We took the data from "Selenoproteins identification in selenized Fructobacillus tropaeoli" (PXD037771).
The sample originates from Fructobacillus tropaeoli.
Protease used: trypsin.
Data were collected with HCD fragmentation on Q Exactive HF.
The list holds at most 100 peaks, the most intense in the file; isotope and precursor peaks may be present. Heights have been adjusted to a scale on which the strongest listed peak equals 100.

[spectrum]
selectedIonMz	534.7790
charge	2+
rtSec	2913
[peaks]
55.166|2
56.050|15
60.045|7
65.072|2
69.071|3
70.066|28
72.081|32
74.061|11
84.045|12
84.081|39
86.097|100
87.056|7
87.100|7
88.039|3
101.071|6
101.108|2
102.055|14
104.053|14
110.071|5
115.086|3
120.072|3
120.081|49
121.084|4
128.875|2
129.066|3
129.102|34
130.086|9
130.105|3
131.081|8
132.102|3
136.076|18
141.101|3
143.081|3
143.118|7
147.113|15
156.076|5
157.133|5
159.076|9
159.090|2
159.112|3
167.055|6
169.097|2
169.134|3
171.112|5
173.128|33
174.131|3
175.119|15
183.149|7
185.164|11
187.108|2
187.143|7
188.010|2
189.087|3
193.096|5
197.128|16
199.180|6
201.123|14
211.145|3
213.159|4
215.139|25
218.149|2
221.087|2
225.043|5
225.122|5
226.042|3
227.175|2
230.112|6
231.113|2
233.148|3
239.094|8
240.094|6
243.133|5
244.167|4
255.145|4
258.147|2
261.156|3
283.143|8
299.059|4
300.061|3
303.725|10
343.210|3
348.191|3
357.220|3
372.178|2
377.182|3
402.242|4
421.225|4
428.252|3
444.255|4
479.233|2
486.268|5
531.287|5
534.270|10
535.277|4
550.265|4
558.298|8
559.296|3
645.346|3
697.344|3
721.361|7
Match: SLFYNTPAR, probability 0.99
Modified residues: none; Mass error: +3.2 ppm; Cleavages seen: 6 of 8; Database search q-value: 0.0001; Source protein: DNA mismatch repair protein MutL (mutL, A0ABN9YN84); Measured neutral mass: 1067.543 Da; Stretches of unproven order: S1-L2, P7-A8
Matched peaks:
m/z 86.10: Imm-L/I
m/z 120.08: Imm-F
m/z 173.13: a2
m/z 70.07: Imm-P
m/z 136.08: Imm-Y
m/z 175.12: y1
m/z 201.12: b2
m/z 74.06: Imm-T
m/z 558.30: y5
m/z 87.06: Imm-N
m/z 87.10: Imm-L/I isotope
m/z 60.05: a1
m/z 721.36: y6
m/z 444.26: y4
m/z 121.08: Imm-F isotope
m/z 348.19: b3
m/z 174.13: a2 isotope
m/z 343.21: y3
m/z 559.30: y5 isotope